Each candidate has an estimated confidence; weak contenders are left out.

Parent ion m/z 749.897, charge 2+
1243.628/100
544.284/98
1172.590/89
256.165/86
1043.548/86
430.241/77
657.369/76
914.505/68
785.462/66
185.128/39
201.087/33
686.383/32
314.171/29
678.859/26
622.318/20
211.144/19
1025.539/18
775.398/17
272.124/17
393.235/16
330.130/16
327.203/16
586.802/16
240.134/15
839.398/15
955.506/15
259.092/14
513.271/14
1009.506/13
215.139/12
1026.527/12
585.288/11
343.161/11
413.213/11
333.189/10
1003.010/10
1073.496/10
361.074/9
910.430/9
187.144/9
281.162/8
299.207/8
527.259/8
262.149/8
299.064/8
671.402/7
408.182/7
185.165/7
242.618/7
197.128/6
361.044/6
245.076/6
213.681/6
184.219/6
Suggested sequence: AAIAEEEKINPASR
How sure: 99%
Not ruled out: none
Share of listed intensity explained: 80%
Bond coverage: 11 of 13
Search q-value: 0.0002
Species: Chlorobaculum tepidum
Measured neutral mass: 1497.779 Da
Cleavage: one end was not made by the enzyme
Stretches of unproven order: S13-R14
Assigned peaks: [(262.149, "y(2)"), (333.189, "y(3)"), (430.241, "y(4)"), (544.284, "y(5)"), (657.369, "y(6)"), (785.462, "y(7)"), (393.235, "y(7)++"), (914.505, "y(8)"), (1043.548, "y(9)"), (1172.590, "y(10)"), (586.802, "y(10)++"), (1243.628, "y(11)"), (622.318, "y(11)++"), (678.859, "y(12)++"), (256.165, "b(3)"), (327.203, "b(4)"), (585.288, "b(6)"), (955.506, "b(9)"), (413.213, "y(4)-NH3"), (527.259, "y(5)-NH3"), (1025.539, "y(9)-H2O"), (1026.527, "y(9)-NH3"), (513.271, "y(9)-H2O++"), (299.207, "a(4)"), (185.128, "int(AI)"), (201.087, "int(AE)"), (259.092, "int(EE)"), (314.171, "int(IAE)"), (330.130, "int(AEE)")]

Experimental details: The material is from Chlorobaculum tepidum TLS. The peptides come from proteins digested with trypsin. Frag. method: HCD.